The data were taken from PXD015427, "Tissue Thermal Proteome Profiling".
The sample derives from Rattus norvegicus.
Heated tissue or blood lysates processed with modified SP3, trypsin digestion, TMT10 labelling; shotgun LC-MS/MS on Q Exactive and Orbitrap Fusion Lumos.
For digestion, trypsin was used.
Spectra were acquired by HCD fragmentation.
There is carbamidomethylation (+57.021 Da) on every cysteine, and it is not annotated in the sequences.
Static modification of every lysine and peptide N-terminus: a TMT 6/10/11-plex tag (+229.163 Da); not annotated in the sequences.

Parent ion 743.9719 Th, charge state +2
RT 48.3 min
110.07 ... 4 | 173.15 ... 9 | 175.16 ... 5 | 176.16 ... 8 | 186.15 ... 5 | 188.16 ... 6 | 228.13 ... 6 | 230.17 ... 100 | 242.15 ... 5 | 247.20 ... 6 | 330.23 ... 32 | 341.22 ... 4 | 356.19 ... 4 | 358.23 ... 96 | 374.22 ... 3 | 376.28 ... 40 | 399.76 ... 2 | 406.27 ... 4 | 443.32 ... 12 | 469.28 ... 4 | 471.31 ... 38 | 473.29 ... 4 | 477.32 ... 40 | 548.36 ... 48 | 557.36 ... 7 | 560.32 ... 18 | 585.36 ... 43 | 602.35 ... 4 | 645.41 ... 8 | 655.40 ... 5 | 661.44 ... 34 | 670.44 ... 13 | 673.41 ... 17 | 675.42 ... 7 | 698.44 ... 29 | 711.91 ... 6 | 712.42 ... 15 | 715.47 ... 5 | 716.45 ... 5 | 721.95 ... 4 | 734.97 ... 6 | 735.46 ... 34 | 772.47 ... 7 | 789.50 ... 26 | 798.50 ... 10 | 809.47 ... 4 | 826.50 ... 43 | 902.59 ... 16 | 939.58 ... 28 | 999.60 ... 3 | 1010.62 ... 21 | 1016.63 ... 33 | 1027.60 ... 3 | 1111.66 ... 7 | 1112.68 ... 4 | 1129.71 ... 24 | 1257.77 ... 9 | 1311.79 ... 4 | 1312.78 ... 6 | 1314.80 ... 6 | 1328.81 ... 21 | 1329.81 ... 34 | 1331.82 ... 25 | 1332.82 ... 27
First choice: QINLQLATK, secure
Modifications: only the fixed ones | Formula: C61[13C]8H121N15[15N]2O18 | Calculated monoisotopic mass: 1485.9285 Da | Intensity explained: 74% | Cleavages seen: 8 of 8 | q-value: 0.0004 | Protein: Voltage-gated hydrogen channel 1 (Hvcn1, A0ABK0LHD5) | Location: 247-255 | Order not fixed by the main ion series: none
Explained peaks:
228.13: int(IN)
230.17: intact tag
242.15: int(LQ)
330.23: a1
341.22: int(INL)
356.19: int(NLQ)
358.23: b1
376.28: y1
443.32: a2
469.28: int(INLQ)
471.31: b2
477.32: y2
548.36: y3
557.36: a3
585.36: b3
661.44: y4
670.44: a4
698.44: b4
734.97: prec-H2O(2+)
735.46: prec-NH3(2+)
772.47: y5-NH3
789.50: y5
798.50: a5
809.47: b5-NH3
826.50: b5
902.59: y6
939.58: b6
999.60: y7-NH3
1010.62: b7
1016.63: y7
1111.66: b8
1112.68: y8-NH3
1129.71: y8